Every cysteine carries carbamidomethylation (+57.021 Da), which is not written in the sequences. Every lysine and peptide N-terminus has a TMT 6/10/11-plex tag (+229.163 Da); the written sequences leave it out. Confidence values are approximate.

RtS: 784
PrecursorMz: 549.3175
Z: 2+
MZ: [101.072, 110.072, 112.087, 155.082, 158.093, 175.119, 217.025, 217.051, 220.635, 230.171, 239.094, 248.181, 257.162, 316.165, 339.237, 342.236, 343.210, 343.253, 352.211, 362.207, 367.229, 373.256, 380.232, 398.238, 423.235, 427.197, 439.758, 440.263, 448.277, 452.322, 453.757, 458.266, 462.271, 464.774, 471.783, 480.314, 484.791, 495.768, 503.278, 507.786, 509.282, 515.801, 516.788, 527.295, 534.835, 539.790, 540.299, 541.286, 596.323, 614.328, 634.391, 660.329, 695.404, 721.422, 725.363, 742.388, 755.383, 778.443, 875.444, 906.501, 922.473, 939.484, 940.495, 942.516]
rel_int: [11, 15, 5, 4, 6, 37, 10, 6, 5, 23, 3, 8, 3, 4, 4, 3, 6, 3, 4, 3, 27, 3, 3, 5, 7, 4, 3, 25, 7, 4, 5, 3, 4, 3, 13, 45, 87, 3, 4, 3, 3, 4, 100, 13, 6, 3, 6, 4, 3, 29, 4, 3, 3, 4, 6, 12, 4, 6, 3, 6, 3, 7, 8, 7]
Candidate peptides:
1. LHNEISR - 0.55
What each peak is: 480.314: b2+ | 175.119: y1+ | 230.171: cleaved tag | 110.072: immonium H | 158.093: y1-NH3+ | 906.501: b6-NH3+ | 112.087: immonium R-NH3 | 452.322: a2+ | 755.383: y6+ | 362.207: b4++ | 343.253: b1+

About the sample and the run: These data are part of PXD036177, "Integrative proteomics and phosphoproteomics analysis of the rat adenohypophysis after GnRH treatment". Sample from Rattus norvegicus. Proteolytic enzyme: trypsin. Tandem mass spectra were obtained on Q Exactive HF by means of HCD fragmentation.